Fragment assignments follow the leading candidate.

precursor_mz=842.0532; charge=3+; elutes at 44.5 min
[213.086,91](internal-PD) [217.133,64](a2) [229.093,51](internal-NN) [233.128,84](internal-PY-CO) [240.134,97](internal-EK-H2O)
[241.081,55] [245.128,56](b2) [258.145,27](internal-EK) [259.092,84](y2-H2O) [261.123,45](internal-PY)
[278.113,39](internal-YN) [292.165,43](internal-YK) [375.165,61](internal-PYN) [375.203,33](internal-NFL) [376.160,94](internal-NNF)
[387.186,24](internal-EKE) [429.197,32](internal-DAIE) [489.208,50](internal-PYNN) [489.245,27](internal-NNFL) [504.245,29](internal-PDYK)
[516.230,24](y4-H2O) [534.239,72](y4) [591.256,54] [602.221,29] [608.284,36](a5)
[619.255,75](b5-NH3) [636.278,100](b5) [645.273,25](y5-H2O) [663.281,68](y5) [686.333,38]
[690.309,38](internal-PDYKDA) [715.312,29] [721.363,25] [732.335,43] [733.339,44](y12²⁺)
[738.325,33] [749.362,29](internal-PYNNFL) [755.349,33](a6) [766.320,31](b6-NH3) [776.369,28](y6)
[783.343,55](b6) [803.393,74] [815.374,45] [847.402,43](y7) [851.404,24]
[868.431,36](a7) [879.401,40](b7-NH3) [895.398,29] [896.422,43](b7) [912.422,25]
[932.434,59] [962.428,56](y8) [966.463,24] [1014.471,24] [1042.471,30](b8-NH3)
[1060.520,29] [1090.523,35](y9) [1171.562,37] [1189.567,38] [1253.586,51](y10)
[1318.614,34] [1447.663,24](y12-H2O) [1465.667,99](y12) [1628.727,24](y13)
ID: FPYNNFLYPDYKDAIEKEEE, 0.99
Chemical formula: C118H162N24O38; Calculated mass: 2523.1482 Da; Error: -4.1 ppm; Intensity explained: 74%; Bond coverage: 12 of 19; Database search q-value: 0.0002; Protein: GTPase HflX (hflX, A5FKR3); Species: Flavobacterium johnsoniae; Measured neutral mass: 2523.138 Da; Residues the ladder does not order: F1-P2, Y3-N5, P9-D10, K17-E20

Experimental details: Sample: Flavobacterium johnsoniae UW101. Sample details: strain: UW101; extract: SDS-PAGE gel bands, trypsin digest. Protease used: trypsin. Instrument = Orbitrap Fusion Lumos.